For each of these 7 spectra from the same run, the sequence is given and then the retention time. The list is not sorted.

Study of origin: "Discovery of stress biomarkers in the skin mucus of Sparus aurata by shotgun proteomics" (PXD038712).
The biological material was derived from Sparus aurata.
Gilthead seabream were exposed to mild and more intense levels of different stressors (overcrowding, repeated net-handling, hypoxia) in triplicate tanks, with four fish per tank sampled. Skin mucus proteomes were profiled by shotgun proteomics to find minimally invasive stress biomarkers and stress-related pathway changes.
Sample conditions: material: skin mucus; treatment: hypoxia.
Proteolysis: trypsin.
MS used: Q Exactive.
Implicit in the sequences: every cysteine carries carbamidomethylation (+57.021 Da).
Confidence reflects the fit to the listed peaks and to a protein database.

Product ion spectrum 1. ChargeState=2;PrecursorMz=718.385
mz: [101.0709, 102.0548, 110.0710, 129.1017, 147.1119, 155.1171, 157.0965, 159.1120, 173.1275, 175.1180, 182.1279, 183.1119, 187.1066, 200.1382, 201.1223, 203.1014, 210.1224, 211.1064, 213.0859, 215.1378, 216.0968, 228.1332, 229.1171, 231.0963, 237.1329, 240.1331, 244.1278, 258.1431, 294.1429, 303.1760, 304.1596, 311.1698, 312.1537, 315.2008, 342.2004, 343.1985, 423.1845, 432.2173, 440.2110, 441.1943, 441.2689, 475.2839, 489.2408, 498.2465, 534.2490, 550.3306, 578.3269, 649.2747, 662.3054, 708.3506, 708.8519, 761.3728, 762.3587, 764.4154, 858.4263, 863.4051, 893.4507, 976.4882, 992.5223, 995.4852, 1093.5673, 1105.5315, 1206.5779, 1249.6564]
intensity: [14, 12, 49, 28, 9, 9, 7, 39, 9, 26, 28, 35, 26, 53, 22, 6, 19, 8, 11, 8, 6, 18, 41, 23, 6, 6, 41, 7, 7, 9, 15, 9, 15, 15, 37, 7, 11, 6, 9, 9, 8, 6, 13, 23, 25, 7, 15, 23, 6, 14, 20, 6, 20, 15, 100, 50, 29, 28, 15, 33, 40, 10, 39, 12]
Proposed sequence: DLLVHPVTEEGAR
Match confidence: very likely, 90%
Close rivals: none found
Matched peaks: E immonium (102.0548), H immonium (110.0710), y1 (175.1180), a2 (201.1223), b2-H2O (211.1064), b2 (229.1171), y3 (303.1760), b3 (342.2004), y4 (432.2173), b4 (441.2689), y9-H2O 2+ (489.2408), y9 2+ (498.2465), a5 (550.3306), b5 (578.3269), y6 (662.3054), y7 (761.3728), y8 (858.4263), y9 (995.4852)
Another precursor seems to contribute: QVTELTIDTEER, 2+, precursor 717.36. Ions: b2 (228.1332), y2 (304.1596), y4 (534.2490), y5 (649.2747), y6 (762.3587), y7 (863.4051), y8 (976.4882), y9 (1105.5315), y10 (1206.5779)
Recorded at 60.5 min

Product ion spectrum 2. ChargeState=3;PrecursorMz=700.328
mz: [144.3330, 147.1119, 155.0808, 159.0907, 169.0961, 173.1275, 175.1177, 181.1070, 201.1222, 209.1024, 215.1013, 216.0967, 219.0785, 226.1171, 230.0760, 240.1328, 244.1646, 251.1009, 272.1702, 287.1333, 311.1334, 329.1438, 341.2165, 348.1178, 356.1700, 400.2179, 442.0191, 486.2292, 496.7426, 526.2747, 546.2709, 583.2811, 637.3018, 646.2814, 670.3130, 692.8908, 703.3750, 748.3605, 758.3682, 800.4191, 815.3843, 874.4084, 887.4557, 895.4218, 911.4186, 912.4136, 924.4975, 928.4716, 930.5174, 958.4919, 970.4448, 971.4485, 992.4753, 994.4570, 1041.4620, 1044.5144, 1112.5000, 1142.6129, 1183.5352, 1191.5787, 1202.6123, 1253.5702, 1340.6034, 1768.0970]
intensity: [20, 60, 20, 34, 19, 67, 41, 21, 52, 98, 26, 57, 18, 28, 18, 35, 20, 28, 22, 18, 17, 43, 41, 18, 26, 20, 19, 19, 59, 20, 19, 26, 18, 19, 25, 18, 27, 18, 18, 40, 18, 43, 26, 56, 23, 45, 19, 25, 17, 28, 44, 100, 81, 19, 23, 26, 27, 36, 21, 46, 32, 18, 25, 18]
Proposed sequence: LSGSDWLSSSSPPQSPDHSK
Match confidence: near certain, 99%
Close rivals: none found
Matched peaks: y1 (147.1119), W immonium (159.0907), a2 (173.1275), b2 (201.1222), b3-H2O (240.1328), y4 (486.2292), y9 2+ (496.7426), y5 (583.2811), b6 (646.2814), y6 (670.3130), y8 (895.4218), y17-H2O 2+ (912.4136), y9 (992.4753), y12 (1253.5702), y13 (1340.6034)
Recorded at 66.4 min

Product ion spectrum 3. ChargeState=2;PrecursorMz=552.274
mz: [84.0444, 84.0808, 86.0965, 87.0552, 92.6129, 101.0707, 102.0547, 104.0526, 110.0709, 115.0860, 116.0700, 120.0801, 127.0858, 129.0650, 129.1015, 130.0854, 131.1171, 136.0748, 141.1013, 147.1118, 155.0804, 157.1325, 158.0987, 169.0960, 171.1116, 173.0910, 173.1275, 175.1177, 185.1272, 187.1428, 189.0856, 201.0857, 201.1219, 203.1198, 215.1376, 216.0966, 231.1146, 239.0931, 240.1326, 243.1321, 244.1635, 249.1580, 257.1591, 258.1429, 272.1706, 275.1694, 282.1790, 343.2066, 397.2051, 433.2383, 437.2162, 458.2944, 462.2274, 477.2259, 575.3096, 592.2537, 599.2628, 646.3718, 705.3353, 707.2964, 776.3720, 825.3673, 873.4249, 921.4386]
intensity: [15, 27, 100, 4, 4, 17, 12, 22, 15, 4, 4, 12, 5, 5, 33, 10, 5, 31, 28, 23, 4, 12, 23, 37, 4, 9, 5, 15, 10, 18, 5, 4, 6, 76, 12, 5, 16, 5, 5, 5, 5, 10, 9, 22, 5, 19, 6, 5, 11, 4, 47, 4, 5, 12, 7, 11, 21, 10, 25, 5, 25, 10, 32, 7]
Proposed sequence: MVPALDSDQK
Match confidence: near certain, 99%
Close rivals: none found
Matched peaks: Q-NH3 immonium (84.0444), K-NH3 immonium (84.0808), L/I immonium (86.0965), Q immonium (101.0707), M immonium (104.0526), y1-H2O (129.1015), y1-NH3 (130.0854), internal PA-CO (141.1013), y1 (147.1118), internal AL-CO (157.1325), internal PA (169.0960), internal AL (185.1272), a2 (203.1198), b2 (231.1146), y2-H2O (257.1591), y2-NH3 (258.1429), y2 (275.1694), internal PAL (282.1790), internal PALD (397.2051), y8 2+ (437.2162), y4 (477.2259), y5 (592.2537), internal PALDSD (599.2628), y6 (705.3353), y7 (776.3720), y8 (873.4249)
Recorded at 37.4 min

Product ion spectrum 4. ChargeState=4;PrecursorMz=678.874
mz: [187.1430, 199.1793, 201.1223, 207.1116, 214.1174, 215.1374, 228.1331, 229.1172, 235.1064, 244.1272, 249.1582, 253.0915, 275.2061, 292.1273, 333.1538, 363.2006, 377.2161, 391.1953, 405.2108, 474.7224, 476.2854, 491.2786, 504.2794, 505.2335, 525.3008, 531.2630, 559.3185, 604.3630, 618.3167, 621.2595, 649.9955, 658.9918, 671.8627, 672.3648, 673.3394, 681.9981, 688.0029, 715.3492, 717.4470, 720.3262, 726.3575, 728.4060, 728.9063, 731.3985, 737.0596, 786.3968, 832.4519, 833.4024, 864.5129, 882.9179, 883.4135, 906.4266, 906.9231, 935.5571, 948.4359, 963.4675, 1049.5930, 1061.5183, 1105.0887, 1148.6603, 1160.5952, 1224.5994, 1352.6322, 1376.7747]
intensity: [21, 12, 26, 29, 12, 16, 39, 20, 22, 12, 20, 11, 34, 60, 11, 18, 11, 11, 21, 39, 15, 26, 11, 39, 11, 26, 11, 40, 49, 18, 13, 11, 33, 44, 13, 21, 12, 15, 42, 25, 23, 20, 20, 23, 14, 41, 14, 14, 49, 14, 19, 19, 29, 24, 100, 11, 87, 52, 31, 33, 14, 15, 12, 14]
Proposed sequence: VGAYLPGAHEEVLDIVNAFILTDKK
Match confidence: near certain, 99%
Close rivals: none found
Matched peaks: b3 (228.1331), y2 (275.2061), internal GAY (292.1273), internal NAF (333.1538), a4 (363.2006), b4 (391.1953), internal GAYL (405.2108), a5 (476.2854), y4 (491.2786), b5 (504.2794), y9 2+ (525.3008), y5 (604.3630), internal PGAHEE (621.2595), y6 (717.4470), b14 2+ (726.3575), y20 3+ (737.0596), y7 (864.5129), y8 (935.5571), y9 (1049.5930), y20 2+ (1105.0887), y10 (1148.6603), y12 (1376.7747)
Recorded at 149.4 min

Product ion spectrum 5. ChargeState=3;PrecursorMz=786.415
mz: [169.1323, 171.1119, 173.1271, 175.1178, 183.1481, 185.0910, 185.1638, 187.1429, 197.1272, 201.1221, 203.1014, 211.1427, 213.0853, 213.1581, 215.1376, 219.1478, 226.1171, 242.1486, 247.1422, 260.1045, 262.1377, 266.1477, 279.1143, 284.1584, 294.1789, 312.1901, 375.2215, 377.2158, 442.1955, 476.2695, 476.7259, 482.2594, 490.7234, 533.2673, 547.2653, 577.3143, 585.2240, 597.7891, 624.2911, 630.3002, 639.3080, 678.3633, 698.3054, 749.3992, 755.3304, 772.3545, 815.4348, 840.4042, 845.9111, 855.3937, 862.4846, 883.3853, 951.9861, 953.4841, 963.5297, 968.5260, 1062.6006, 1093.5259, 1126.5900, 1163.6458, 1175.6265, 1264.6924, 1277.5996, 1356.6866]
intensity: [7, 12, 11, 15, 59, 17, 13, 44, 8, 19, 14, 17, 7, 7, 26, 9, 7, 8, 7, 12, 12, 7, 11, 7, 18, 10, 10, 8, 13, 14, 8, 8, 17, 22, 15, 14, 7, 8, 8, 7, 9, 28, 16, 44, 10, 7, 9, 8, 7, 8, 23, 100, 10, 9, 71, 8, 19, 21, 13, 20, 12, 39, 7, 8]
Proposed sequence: MQMHGIGQPITTVTLATTTLDK
Match confidence: near certain, 99%
Close rivals: none found
Matched peaks: internal GI (171.1119), internal TV-CO (173.1271), internal PI-CO (183.1481), internal TT-H2O (185.0910), internal IT-CO (187.1429), internal IT-H2O (197.1272), internal TV (201.1221), internal TT (203.1014), internal PI (211.1427), internal IT (215.1376), internal QP (226.1171), b2 (260.1045), y2 (262.1377), internal PIT-H2O (294.1789), internal PIT (312.1901), y3 (375.2215), b8 2+ (442.1955), y4 (476.2695), b9 2+ (490.7234), b10 2+ (547.2653), y5 (577.3143), b5 (585.2240), b11 2+ (597.7891), b12-H2O 2+ (639.3080), y6 (678.3633), b6 (698.3054), y7 (749.3992), b7 (755.3304), a8 (855.3937), y8 (862.4846), b8 (883.3853), y9 (963.5297), y10 (1062.6006), b10 (1093.5259), y11 (1163.6458), y12 (1264.6924), b12-H2O (1277.5996)
Recorded at 131.6 min

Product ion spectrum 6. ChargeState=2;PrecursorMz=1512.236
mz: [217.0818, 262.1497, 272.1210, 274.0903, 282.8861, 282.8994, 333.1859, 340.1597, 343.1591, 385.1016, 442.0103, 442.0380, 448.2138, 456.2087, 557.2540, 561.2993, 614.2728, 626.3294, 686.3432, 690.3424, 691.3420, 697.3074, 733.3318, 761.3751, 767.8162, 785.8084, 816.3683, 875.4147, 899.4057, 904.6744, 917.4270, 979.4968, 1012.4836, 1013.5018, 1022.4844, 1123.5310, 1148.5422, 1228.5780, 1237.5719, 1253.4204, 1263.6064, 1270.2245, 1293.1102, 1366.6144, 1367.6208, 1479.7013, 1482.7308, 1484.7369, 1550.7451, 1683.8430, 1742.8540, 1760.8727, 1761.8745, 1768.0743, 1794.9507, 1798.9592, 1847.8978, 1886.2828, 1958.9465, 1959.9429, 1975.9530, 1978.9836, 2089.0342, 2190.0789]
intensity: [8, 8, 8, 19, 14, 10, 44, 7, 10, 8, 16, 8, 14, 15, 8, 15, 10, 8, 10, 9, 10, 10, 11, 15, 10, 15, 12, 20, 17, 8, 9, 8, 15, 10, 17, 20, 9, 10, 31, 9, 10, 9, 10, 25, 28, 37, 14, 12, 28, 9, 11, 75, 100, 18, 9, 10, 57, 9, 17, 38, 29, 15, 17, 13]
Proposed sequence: DGVTTTGTTTLQSPLALENTFNAELDASR
Match confidence: near certain, 99%
Close rivals: none found
Matched peaks: y2 (262.1497), b3 (272.1210), y3 (333.1859), y4 (448.2138), b5-H2O (456.2087), b6-H2O (557.2540), y5 (561.2993), b7-H2O (614.2728), y6 (690.3424), b8 (733.3318), y7 (761.3751), b9-H2O (816.3683), y8 (875.4147), b10-H2O (917.4270), y9 (1022.4844), y10 (1123.5310), y11 (1237.5719), b13 (1263.6064), y12 (1366.6144), y12 isotope (1367.6208), y13 (1479.7013), y14 (1550.7451), y16-H2O (1742.8540), y16 (1760.8727), y16 isotope (1761.8745), y17 (1847.8978), y18-NH3 (1958.9465), y18-NH3 isotope (1959.9429), y18 (1975.9530), y19 (2089.0342), y20 (2190.0789)
Recorded at 144.7 min

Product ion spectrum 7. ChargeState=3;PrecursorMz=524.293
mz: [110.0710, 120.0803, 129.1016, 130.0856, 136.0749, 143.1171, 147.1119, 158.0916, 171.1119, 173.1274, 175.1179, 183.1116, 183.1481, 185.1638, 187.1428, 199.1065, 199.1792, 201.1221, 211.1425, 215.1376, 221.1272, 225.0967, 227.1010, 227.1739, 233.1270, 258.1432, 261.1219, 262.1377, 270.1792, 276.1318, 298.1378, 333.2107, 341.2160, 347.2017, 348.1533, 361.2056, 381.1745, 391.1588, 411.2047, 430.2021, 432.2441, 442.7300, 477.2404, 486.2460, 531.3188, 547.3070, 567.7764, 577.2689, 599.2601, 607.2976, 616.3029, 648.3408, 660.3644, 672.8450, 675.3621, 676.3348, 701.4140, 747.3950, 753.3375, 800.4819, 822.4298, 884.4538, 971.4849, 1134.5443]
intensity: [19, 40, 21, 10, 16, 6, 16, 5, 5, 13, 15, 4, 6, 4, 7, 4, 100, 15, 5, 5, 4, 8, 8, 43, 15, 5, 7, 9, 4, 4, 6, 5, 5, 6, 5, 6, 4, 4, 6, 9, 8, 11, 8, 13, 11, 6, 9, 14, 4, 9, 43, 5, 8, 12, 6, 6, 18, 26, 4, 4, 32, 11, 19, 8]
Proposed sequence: LILPYSHSEAITAR
Match confidence: near certain, 99%
Close rivals: none found
Matched peaks: H immonium (110.0710), Y immonium (136.0749), y1-NH3 (158.0916), y1 (175.1179), internal LP-CO (183.1481), internal IT-CO (187.1428), a2 (199.1792), internal LP (211.1425), internal IT (215.1376), internal SH (225.0967), b2 (227.1739), internal PY-CO (233.1270), internal PY (261.1219), y3 (347.2017), internal PYS (348.1533), y11 3+ (411.2047), y8 2+ (442.7300), y9-H2O 2+ (477.2404), y9 2+ (486.2460), y5 (531.3188), y10 2+ (567.7764), y11-H2O 2+ (607.2976), y11 2+ (616.3029), y6 (660.3644), y12 2+ (672.8450), y7 (747.3950), y8 (884.4538), y9 (971.4849), y10 (1134.5443)
Recorded at 83.2 min